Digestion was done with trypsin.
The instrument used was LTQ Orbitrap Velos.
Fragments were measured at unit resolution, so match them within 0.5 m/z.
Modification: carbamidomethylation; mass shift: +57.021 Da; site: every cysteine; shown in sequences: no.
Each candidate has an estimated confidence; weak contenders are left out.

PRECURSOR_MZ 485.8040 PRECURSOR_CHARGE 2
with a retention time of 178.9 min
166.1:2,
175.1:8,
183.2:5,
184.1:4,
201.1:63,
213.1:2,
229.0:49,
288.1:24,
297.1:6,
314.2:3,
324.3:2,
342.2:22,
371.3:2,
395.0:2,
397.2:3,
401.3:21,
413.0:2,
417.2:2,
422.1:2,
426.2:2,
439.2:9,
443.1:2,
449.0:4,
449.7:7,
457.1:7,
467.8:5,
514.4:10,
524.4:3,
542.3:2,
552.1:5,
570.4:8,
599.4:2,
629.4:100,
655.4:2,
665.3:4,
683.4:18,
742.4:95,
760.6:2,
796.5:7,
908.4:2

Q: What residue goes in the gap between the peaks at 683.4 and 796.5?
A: Observed difference: 113.1. Matching residue: leucine or isoleucine (L/I). Residue mass: 113.1.

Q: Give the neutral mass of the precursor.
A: Computed: 969.593 Da. Method: (m/z − 1.00728) × 2.

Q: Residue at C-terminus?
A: R, that is, arginine.

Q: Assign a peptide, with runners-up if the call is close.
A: DLIDLLLR 99%

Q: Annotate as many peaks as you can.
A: 629.4 = y5, 742.4 = y6, 201.1 = a2, 229.0 = b2, 288.1 = y2, 342.2 = b3, 401.3 = y3, 683.4 = b6, 514.4 = y4, 439.2 = b4-H2O, 175.1 = y1, 570.4 = b5, 457.1 = b4, 796.5 = b7, 665.3 = b6-H2O, 314.2 = a3, 324.3 = b3-H2O

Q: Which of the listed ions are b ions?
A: b2, b3, b4, b5, b6 and b7.

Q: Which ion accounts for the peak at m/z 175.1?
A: The peak at m/z 175.1 is y1: the last residue (R), charge 1+.

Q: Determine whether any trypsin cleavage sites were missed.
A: Missed cleavages: none.

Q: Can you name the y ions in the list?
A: y1, y2, y3, y4, y5 and y6.